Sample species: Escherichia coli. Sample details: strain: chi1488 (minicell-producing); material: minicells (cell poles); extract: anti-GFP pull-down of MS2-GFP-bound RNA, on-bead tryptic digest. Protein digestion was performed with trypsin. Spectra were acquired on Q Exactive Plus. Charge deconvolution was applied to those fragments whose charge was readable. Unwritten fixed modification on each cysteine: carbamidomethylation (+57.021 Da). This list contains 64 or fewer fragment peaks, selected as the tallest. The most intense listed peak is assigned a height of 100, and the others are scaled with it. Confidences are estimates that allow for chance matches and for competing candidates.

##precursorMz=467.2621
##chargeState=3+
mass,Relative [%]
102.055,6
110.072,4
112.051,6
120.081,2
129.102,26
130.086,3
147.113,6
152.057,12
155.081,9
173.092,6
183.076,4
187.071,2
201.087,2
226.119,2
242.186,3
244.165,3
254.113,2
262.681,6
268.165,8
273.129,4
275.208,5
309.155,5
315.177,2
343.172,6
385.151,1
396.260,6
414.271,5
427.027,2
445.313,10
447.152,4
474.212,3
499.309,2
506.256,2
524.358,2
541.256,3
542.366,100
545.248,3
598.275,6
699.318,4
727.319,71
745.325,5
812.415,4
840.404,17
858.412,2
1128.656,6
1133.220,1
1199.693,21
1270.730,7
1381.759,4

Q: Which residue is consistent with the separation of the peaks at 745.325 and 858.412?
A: The gap equals 113.087 and corresponds to leucine or isoleucine (L/I), which has a residue mass of 113.084.

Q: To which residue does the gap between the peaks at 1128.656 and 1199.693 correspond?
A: Gap: 71.037 | Match: alanine (A) | Residue mass: 71.037

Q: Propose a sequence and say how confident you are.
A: EAAMRGEIPGLKK 0.99

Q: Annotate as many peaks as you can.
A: a1 = 102.055 | y1-18 = 129.102 | y1-17 = 130.086 | y1 = 147.113 | internal PG = 155.081 | a2 = 173.092 | b2-18 = 183.076 | internal GE = 187.071 | b2 = 201.087 | internal LK = 242.186 | b3-18 = 254.113 | internal IPG = 268.165 | y2 = 275.208 | internal RGE = 343.172 | b4-18 = 385.151 | internal PGLK = 396.260 | y4 = 445.313 | internal MRGE = 474.212 | y9(2+) = 499.309 | b5-18 = 541.256 | y5 = 542.366 | b6-18 = 598.275 | b7-18 = 727.319 | b7 = 745.325 | b8-18 = 840.404 | b8 = 858.412 | y10 = 1128.656 | y11 = 1199.693 | y12 = 1270.730

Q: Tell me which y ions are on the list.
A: y1, y2, y4, y5, y9, y10, y11 and y12.

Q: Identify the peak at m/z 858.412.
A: At m/z 858.412 the ion is b8, which denotes the first 8 residues (EAAMRGEI), charge 1+.

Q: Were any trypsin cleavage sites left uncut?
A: Missed cleavages: 2; C-terminal to R5 and K12.